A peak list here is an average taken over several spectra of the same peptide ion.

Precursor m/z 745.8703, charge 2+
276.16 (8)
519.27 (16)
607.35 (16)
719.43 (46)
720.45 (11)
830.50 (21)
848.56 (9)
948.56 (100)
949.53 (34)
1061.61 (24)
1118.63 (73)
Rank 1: EATAGLTQISENEK - very likely
PTMs: none | Share of listed intensity explained: 93% | Bonds covered: 6 of 13
Interpreted peaks: 276.16 y2, 519.27 y4, 719.43 y6, 948.56 y8, 1061.61 y9, 1118.63 y10, 830.50 y7-17, 720.45 y6 isotope, 949.53 y8 isotope

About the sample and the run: The sample was obtained from Zea mays. Fragmentation | HCD. Fragments were measured at unit resolution, so match them within 0.5 m/z.